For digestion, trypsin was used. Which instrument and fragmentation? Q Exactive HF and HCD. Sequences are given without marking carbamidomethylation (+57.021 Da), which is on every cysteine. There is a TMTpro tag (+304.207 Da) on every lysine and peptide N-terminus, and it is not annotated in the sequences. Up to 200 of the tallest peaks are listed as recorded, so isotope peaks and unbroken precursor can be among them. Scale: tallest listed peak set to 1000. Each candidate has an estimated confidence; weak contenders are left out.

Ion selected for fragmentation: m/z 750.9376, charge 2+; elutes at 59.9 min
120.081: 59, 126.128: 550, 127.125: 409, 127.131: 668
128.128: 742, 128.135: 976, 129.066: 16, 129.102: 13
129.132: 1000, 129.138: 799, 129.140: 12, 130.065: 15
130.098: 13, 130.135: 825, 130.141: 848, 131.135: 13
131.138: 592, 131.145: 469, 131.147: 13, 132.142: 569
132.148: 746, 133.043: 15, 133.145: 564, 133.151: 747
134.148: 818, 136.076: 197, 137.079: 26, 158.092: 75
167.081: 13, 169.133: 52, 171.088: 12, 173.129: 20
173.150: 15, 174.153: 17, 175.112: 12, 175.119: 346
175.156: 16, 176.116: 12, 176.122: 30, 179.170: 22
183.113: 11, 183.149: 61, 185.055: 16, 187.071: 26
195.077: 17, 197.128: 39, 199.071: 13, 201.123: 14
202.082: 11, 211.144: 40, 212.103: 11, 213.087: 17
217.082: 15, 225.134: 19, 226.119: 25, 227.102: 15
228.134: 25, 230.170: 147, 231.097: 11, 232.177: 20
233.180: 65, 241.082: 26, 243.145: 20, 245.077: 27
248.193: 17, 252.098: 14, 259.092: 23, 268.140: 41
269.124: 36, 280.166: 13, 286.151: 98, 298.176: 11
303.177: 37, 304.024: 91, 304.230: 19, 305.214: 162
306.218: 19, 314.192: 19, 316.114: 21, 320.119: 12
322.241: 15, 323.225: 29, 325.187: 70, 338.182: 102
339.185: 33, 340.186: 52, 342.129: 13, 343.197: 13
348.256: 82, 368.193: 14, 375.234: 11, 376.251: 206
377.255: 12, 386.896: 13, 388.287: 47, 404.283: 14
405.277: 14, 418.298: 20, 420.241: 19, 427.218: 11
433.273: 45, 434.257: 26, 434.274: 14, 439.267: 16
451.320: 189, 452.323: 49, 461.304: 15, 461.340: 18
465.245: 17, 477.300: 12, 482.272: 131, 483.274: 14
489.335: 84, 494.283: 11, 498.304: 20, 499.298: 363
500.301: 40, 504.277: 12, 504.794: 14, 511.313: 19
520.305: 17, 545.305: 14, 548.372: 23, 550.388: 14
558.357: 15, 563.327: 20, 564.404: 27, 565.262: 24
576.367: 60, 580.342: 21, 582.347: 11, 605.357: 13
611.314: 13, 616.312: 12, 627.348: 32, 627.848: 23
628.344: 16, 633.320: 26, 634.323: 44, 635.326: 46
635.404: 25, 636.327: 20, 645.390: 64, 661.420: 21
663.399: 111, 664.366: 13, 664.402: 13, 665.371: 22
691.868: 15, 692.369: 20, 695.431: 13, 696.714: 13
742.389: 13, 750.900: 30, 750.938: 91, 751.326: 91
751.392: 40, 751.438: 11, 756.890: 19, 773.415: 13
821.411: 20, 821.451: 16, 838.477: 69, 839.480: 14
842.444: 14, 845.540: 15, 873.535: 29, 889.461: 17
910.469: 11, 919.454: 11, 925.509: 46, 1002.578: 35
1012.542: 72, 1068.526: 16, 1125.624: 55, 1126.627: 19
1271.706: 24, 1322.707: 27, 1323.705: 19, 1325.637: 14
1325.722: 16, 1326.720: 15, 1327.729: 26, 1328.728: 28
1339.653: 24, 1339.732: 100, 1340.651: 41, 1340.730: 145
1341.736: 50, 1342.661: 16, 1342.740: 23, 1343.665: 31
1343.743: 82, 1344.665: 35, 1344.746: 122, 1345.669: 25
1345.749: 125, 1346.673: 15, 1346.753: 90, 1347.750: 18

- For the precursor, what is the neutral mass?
  Take the m/z, subtract 1.00728, multiply what remains by 2, and you get 1499.861 Da.

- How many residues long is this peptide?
  Length: 11 residues.

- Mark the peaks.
  y1: 175.119
y2: 303.177
y4: 499.298
y7: 838.477
y8: 925.509
y9: 1012.542
y10: 1125.624
b1: 376.251
b2: 489.335
b3: 576.367
b4: 663.399
b6: 873.535
b7: 1002.578
y1-NH3: 158.092
y2-NH3: 286.151
y4-NH3: 482.272
y5-NH3: 611.314
y7-NH3: 821.451
b3-H2O: 558.357
b4-H2O: 645.390
a1: 348.256
a2: 461.340
a3: 548.372
a4: 635.404
a6: 845.540
p^2: 750.938
int. SPI-H2O: 280.166
int. SPI: 298.176
int. PVQ: 325.187
int. PIE: 340.186
int. SPIE: 427.218
int. PIEPVQ: 664.366
tag ion: 305.214
reporter ion: 126.128
reporter ion: 127.125
reporter ion: 127.131
reporter ion: 128.128
reporter ion: 128.135
reporter ion: 129.132
reporter ion: 129.138
reporter ion: 129.140
reporter ion: 130.135
reporter ion: 130.141
reporter ion: 131.135
reporter ion: 131.138
reporter ion: 131.145
reporter ion: 131.147
reporter ion: 132.142
reporter ion: 132.148
reporter ion: 133.145
reporter ion: 133.151
reporter ion: 134.148
y1 isotope: 176.122
tag ion isotope: 306.218
b1 isotope: 377.255
y4-NH3 isotope: 483.274
y4 isotope: 500.301
b4 isotope: 664.402
p^2 isotope: 751.438
y7 isotope: 839.480
y10 isotope: 1126.627

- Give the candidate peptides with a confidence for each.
  1. ALSSPIEPVQR (99%)